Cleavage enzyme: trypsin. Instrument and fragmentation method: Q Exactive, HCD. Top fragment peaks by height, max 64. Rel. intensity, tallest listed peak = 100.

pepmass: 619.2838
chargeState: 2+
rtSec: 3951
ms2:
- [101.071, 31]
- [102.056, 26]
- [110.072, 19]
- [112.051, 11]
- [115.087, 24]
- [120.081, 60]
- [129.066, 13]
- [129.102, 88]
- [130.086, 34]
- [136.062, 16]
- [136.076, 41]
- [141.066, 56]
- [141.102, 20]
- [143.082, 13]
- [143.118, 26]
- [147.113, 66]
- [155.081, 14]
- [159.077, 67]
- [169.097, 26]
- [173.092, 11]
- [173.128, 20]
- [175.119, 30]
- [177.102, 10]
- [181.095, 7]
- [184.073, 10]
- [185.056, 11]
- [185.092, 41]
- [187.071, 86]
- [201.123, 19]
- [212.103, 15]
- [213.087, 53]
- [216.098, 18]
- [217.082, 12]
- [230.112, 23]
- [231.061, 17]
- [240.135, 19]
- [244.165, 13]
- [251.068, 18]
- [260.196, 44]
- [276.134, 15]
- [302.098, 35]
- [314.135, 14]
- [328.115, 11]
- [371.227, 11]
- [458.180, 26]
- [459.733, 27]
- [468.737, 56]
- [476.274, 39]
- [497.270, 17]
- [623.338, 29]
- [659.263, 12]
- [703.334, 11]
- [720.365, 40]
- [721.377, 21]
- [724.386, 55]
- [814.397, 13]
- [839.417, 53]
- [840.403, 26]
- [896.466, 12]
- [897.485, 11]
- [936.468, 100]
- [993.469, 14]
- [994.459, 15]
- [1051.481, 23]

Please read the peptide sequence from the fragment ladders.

Charge 2+ and m/z 619.2838 put the neutral mass of the precursor at 1236.553 Da.

y ladder, starting at 19.018 for water plus a proton, read from the C-terminus:
y1 147.113: +128.095 = K
y2 260.196: +113.083 = L/I
y4 476.274: +216.078 = possibly D + T, or E + S (order not shown)
y5 623.338: +147.064 = F
y6 724.386: +101.048 = T
y7 839.417: +115.031 = D
y8 936.468: +97.051 = P
From the end of the y ladder to the whole peptide (MH+): 301.09 = possibly D + W (order not shown)

b series, read from the N-terminus, starting from a proton (1.007):
b ion 187.071: +186.064 = possibly W, or A + D, or E + G (order not shown)
b ion 302.098: +115.027 = D

Together the steps give [186.064]DPDTF[216.078]LK, with each open stretch written as its mass. I and L are not distinguished.

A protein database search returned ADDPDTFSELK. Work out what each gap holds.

- AD: calculated 186.064, observed 186.064
- SE: calculated 216.075, observed 216.078
Peptide mass: 1236.551 Da (calculated).

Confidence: high
Peaks accounted for: y(1) 147.113, y(2) 260.196, y(4) 476.274, y(5) 623.338, y(6) 724.386, y(7) 839.417, y(8) 936.468, y(8)^2+ 468.737, b(2) 187.071, b(3) 302.098, y(1)-H2O 129.102, y(1)-NH3 130.086, y(3)-H2O 371.227, y(8)-H2O^2+ 459.733, a(2) 159.077, int(DP-CO) 185.092, int(DP) 213.087, int(DT) 217.082, int(DD) 231.061, int(PDT) 314.135, int(DDP) 328.115, E immonium 102.056, F immonium 120.081